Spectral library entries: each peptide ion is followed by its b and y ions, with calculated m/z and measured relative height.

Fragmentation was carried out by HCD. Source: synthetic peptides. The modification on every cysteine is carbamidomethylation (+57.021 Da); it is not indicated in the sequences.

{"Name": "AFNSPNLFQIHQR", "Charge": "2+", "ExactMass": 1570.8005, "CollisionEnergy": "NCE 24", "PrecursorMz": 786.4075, "mass": [1152.6272, 576.8173, 677.3547, 620.3333, 440.2365, 828.4475, 420.1878, 681.3791, 303.1775, 553.3205, 1239.6593, 333.1557, 219.1128, 175.1190, 1353.7021, 941.5316, 1055.5745, 750.8890, 1269.6375, 744.3675, 1132.5786, 1397.6960, 891.4359, 1019.4945, 631.2834, 699.3517, 528.2909, 517.2405], "y": [100, 76, 52, 43, 42, 41, 29, 29, 24, 22, 20, 19, 18, 12, 12, 12, 11, 11, 10, 10, 10, 6, 4, 4, 3, 2, 2, 1], "ann": ["y9+", "y9++", "y11++", "y10++", "y3+", "y6+", "b4+", "y5+", "y2+", "y4+", "y10+", "b3+", "b2+", "y1+", "y11+", "y7+", "y8+", "y12++", "b11+", "b7+", "b10+", "b12+", "b8+", "b9+", "b6+", "b12++", "y8++", "b5+"]}

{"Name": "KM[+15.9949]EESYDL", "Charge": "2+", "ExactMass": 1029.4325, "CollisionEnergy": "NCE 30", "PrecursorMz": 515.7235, "mass": [132.1019, 247.1288, 899.3452, 621.2549, 784.3182, 534.2228, 276.1376, 405.1802, 450.1762, 410.1922, 311.1311, 497.2242, 392.6627, 267.6151], "y": [100, 89, 81, 48, 41, 17, 9, 7, 4, 3, 2, 1, 1, 1], "ann": ["y1+", "y2+", "b7+", "b5+", "b6+", "b4+", "b2+", "b3+", "b7++", "y3+", "b5++", "y4+", "b6++", "b4++"]}

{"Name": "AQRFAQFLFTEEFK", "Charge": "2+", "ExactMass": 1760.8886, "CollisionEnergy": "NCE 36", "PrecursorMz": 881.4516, "mass": [294.1812, 962.5207, 849.4366, 147.1128, 702.3682, 1109.5891, 1468.7219, 1339.6793, 425.2219, 653.3141, 356.2041, 800.3825, 423.2238, 481.7640, 552.2664, 574.3096, 200.1030, 503.2725, 1210.6367, 605.8220, 913.4666, 1060.5350, 555.2982, 1406.6991, 1615.7904, 1188.5935, 670.3433], "y": [100, 87, 74, 66, 44, 39, 34, 32, 22, 21, 19, 19, 18, 17, 16, 15, 11, 10, 10, 7, 7, 5, 4, 2, 1, 1, 1], "ann": ["y2+", "b8+", "b7+", "y1+", "b6+", "b9+", "b12+", "b11+", "b7++", "y5+", "b3+", "y6+", "y3+", "b8++", "y4+", "b5+", "b2+", "b4+", "b10+", "b10++", "y7+", "y8+", "b9++", "y11+", "b13+", "y9+", "b11++"]}

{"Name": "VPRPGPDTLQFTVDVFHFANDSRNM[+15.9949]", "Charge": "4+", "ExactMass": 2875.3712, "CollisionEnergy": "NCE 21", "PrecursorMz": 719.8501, "mass": [908.4096, 531.2905, 834.8754, 972.4389, 467.2613, 604.8248, 784.3516, 734.8173, 719.3835, 655.3486, 648.6284, 933.5153, 820.4312, 677.3038, 605.9421, 410.7192, 704.8828, 523.2293, 762.3963, 1061.5739, 360.1954, 685.3547, 636.3318, 627.7697, 1028.9810, 752.2992, 686.3231, 842.0569, 823.3363, 926.4415, 894.0906, 353.2296, 1079.5048, 197.1284, 904.4490, 709.0337, 554.2355, 747.0480], "y": [100, 84, 77, 58, 49, 47, 38, 35, 32, 25, 23, 20, 17, 14, 13, 12, 12, 8, 8, 8, 6, 6, 5, 5, 5, 5, 4, 4, 4, 4, 3, 3, 3, 3, 3, 3, 2, 2], "ann": ["y15++", "b10++", "y14++", "y16++", "b9++", "b11++", "y13++", "y12++", "b7+", "b12++", "y16+++", "b9+", "b8+", "y11++", "y15+++", "b8++", "b13++", "y4+", "b14++", "b10+", "b7++", "b18+++", "b17+++", "y10++", "y17++", "y6+", "y17+++", "y22+++", "y7+", "y24+++", "y23+++", "b3+", "y18++", "b2+", "b24+++", "b19+++", "y9++", "b20+++"]}